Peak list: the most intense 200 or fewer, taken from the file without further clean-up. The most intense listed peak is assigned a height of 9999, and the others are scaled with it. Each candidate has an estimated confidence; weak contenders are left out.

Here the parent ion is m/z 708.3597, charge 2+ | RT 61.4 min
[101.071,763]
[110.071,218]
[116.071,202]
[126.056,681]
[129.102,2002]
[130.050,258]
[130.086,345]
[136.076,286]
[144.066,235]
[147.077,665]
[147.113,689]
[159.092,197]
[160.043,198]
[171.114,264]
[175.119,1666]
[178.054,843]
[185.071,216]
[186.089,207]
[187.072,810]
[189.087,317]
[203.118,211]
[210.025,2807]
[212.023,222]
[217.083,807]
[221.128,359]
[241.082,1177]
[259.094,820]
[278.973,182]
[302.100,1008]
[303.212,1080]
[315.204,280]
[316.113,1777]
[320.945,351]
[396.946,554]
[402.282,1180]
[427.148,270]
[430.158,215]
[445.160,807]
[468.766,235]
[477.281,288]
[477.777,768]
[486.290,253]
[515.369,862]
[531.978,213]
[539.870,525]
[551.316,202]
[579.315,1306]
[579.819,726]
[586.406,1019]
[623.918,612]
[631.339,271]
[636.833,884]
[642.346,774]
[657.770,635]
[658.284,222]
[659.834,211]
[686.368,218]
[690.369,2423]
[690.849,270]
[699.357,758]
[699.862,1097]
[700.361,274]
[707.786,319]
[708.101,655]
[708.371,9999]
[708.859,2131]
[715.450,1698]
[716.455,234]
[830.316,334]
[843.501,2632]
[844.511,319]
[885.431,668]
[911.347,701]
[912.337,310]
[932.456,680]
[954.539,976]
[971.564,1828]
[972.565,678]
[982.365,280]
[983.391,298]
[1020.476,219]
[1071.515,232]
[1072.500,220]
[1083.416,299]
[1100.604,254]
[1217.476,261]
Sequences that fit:
  [+42.0106]-TDGEQQEALVKR | 99%
Error: -0.3 ppm
Intensity explained: 44%
Cleavages seen: 11 of 11
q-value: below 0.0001
Protein: Related to the N terminus of tre oncogene, isoform A (RN-tre, A1Z9K4)
Location: 2-13
Protein's organism: Drosophila melanogaster
Stretches of unproven order: none
What each peak is:
imm Q 101.071
a1 116.071
b1 144.066
y1 175.119
internal GE 187.072
b2-H2O 241.082
b2 259.094
internal DGE 302.100
y2 303.212
b3 316.113
y3 402.282
b4-H2O 427.148
internal DGEQ 430.158
b4 445.160
y8-H2O(2+) 477.281
y8-NH3(2+) 477.777
y8(2+) 486.290
y4 515.369
y10(2+) 579.315
y10(2+)+i 579.819
y5 586.406
y11(2+) 636.833
precursor-H2O(2+) 699.357
precursor-H2O(2+)+i 699.862
precursor-H2O(2+)+2i 700.361
y6 715.450
y6+i 716.455
b7 830.316
y7 843.501
y7+i 844.511
y8-NH3 954.539
y8 971.564
y8+i 972.565
y9 1100.604

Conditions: Taxon: Drosophila melanogaster. Sample details: material: whole larvae lysate; extract: anti-Myc immunoprecipitation. Protease: trypsin. MS/MS acquired on Q Exactive.